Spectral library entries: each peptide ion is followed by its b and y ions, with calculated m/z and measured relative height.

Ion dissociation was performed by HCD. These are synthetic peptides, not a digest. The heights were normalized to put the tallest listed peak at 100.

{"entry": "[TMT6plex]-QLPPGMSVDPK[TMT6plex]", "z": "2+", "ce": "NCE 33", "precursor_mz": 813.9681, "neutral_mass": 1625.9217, "ms2": [[1269.707, 1, "y10"], [1156.623, 13, "y9"], [1154.608, 14, "b9"], [1059.571, 4, "y8"], [962.518, 2, "y7"], [940.512, 1, "b7"], [853.480, 2, "b6"], [774.456, 2, "y5"], [687.424, 1, "y4"], [588.355, 3, "y3"], [578.815, 18, "y9^2"], [568.366, 3, "b3"], [530.289, 2, "y8^2"], [473.328, 100, "y2"], [471.313, 44, "b2"], [376.276, 6, "y1"], [358.229, 38, "b1"]]}

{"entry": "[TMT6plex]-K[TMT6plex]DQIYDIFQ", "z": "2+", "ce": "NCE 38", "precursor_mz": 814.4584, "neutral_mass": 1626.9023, "ms2": [[1221.688, 7, "b6"], [943.598, 1, "b4"], [830.514, 2, "b3"], [741.424, 1, "b8^2"], [702.455, 4, "b2"], [667.890, 9, "b7^2"], [611.348, 100, "b6^2"], [587.428, 2, "b1"], [553.834, 5, "b5^2"], [472.302, 6, "b4^2"], [294.145, 7, "y2"], [147.076, 7, "y1"]]}

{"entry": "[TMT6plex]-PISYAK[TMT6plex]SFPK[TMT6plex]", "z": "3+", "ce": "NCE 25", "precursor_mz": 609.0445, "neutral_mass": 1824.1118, "ms2": [[761.440, 16, "b5"], [749.955, 22, "y9^2"], [707.429, 21, "y4"], [693.413, 42, "y8^2"], [676.903, 100, "b8^2"], [649.897, 16, "y7^2"], [620.397, 19, "y3"], [603.368, 55, "b7^2"], [568.366, 22, "y6^2"], [559.852, 43, "b6^2"], [532.847, 11, "y5^2"], [527.339, 9, "b3"], [473.328, 88, "y2"], [440.307, 17, "b2"], [376.276, 15, "y1"]]}

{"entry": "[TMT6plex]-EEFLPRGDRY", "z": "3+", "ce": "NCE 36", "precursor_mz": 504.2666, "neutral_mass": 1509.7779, "ms2": [[763.385, 3, "y6"], [748.408, 23, "b4"], [635.324, 100, "b3"], [587.309, 36, "b8^2"], [576.793, 9, "y9^2"], [512.272, 16, "y8^2"], [510.231, 15, "y4"], [501.285, 3, "b6^2"], [488.255, 95, "b2"], [438.738, 3, "y7^2"], [382.196, 7, "y6^2"], [359.213, 15, "b1"], [338.182, 22, "y2"], [182.081, 3, "y1"]]}

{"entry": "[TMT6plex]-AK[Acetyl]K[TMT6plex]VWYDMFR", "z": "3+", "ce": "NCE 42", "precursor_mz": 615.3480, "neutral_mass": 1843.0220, "ms2": [[1373.724, 1, "y8"], [1016.466, 7, "y7"], [917.397, 11, "y6"], [828.571, 1, "b3"], [772.418, 2, "y9^2"], [761.928, 4, "b8^2"], [731.318, 9, "y5"], [696.408, 71, "b7^2"], [687.366, 2, "y8^2"], [638.895, 6, "b6^2"], [568.255, 8, "y4"], [557.363, 20, "b5^2"], [471.313, 17, "b2"], [464.323, 35, "b4^2"], [453.228, 100, "y3"], [414.789, 29, "b3^2"], [322.187, 8, "y2"], [301.207, 19, "b1"], [175.119, 74, "y1"]]}

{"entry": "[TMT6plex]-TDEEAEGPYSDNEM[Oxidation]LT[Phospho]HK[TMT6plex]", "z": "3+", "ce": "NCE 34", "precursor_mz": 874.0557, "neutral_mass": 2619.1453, "ms2": [[1666.692, 6, "b13"], [1537.649, 5, "b12"], [1423.606, 16, "b11"], [1308.579, 8, "b10"], [1221.547, 16, "b9"], [1058.484, 4, "b8"], [961.431, 100, "b7"], [904.410, 88, "b6"], [775.367, 60, "b5"], [704.330, 55, "b4"], [694.349, 3, "y3"], [599.280, 6, "y7^2"], [575.287, 22, "b3"], [542.259, 4, "y6^2"], [513.335, 76, "y2"], [477.738, 6, "y5^2"], [446.245, 42, "b2"], [376.276, 87, "y1"], [331.218, 11, "b1"], [257.171, 30, "y2^2"]]}

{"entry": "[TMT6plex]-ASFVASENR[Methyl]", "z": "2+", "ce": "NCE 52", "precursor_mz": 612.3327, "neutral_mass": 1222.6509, "ms2": [[836.426, 1, "y7"], [792.445, 2, "b6"], [705.413, 13, "b5"], [689.358, 3, "y6"], [634.376, 36, "b4"], [590.289, 5, "y5"], [535.308, 86, "b3"], [519.252, 4, "y4"], [432.220, 4, "y3"], [388.239, 99, "b2"], [303.178, 53, "y2"], [301.207, 65, "b1"], [189.135, 100, "y1"]]}

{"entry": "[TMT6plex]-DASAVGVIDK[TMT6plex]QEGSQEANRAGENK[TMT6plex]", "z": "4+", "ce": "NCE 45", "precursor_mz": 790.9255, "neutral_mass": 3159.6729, "ms2": [[1217.644, 2, "y9"], [1166.616, 3, "y17^2"], [1110.074, 1, "y16^2"], [1088.601, 4, "y8"], [1072.565, 2, "b17^2"], [1057.573, 14, "b9"], [1052.561, 2, "y15^2"], [1037.047, 2, "b16^2"], [942.546, 5, "b8"], [939.502, 1, "y23^3"], [908.496, 2, "b14^2"], [873.932, 4, "y14^2"], [836.470, 4, "b12^2"], [830.110, 1, "y19^3"], [829.462, 19, "b7"], [809.903, 4, "y13^2"], [778.080, 1, "y17^3"], [771.948, 3, "b11^2"], [747.420, 18, "y5"], [745.381, 8, "y12^2"], [740.385, 1, "y16^3"], [730.393, 60, "b6"], [707.919, 6, "b10^2"], [702.043, 8, "y15^3"], [676.383, 19, "y4"], [673.372, 31, "b5"], [619.361, 5, "y3"], [609.325, 1, "y9^2"], [574.303, 79, "b4"], [544.804, 12, "y8^2"], [509.286, 2, "y7^2"], [503.266, 64, "b3"], [490.319, 26, "y2"], [452.264, 3, "y6^2"], [416.234, 36, "b2"], [376.276, 25, "y1"], [345.197, 100, "b1"]]}

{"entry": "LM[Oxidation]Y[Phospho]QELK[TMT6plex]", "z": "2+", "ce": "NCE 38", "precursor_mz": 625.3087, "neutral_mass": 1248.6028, "ms2": [[989.491, 49, "y5"], [761.258, 2, "b5"], [746.461, 34, "y4"], [632.215, 4, "b4"], [618.402, 64, "y3"], [568.767, 4, "y6^2"], [504.156, 17, "b3"], [489.360, 79, "y2"], [376.276, 100, "y1"], [373.734, 1, "y4^2"], [261.127, 31, "b2"]]}

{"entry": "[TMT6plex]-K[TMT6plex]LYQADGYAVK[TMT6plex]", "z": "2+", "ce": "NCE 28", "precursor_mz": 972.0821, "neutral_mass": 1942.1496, "ms2": [[1567.888, 31, "b10"], [1468.820, 30, "b9"], [1397.783, 28, "b8"], [1356.736, 26, "y10"], [1243.652, 20, "y9"], [1234.720, 12, "b7"], [1177.698, 100, "b6"], [1080.589, 12, "y8"], [1062.671, 15, "b5"], [991.634, 24, "b4"], [952.530, 21, "y7"], [881.493, 15, "y6"], [863.576, 18, "b3"], [784.448, 6, "b10^2"], [766.466, 94, "y5"], [734.914, 23, "b9^2"], [709.445, 8, "y4"], [700.512, 27, "b2"], [699.395, 15, "b8^2"], [617.863, 9, "b7^2"], [589.353, 14, "b6^2"], [587.428, 55, "b1"], [546.381, 28, "y3"], [475.344, 29, "y2"], [376.276, 88, "y1"]]}

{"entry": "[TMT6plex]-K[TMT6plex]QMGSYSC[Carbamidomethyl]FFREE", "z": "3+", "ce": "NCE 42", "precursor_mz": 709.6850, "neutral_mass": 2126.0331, "ms2": [[1540.620, 10, "y12"], [1412.561, 15, "y11"], [1281.521, 19, "y10"], [1240.676, 5, "b7"], [1224.499, 10, "y9"], [1137.467, 13, "y8"], [990.581, 8, "b5"], [974.404, 26, "y7"], [887.372, 15, "y6"], [774.391, 8, "b9^2"], [727.341, 20, "y5"], [715.487, 13, "b2"], [700.857, 45, "b8^2"], [620.842, 73, "b7^2"], [587.428, 51, "b1"], [580.273, 19, "y4"], [577.326, 64, "b6^2"], [495.794, 100, "b5^2"], [452.278, 56, "b4^2"], [433.204, 22, "y3"], [423.767, 37, "b3^2"], [358.247, 87, "b2^2"], [294.218, 77, "b1^2"], [277.103, 6, "y2"], [148.060, 26, "y1"]]}

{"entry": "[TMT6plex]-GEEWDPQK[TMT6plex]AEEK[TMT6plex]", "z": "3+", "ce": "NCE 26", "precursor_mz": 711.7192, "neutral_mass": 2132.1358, "ms2": [[879.441, 2, "b11^2"], [859.462, 1, "y10^2"], [846.383, 46, "b5"], [814.920, 2, "b10^2"], [794.940, 3, "y9^2"], [750.398, 2, "b9^2"], [714.880, 3, "b8^2"], [705.398, 3, "y4"], [701.901, 1, "y8^2"], [644.387, 100, "y7^2"], [634.361, 1, "y3"], [545.277, 2, "b3"], [531.832, 1, "y5^2"], [505.318, 2, "y2"], [416.234, 1, "b2"], [376.276, 2, "y1"]]}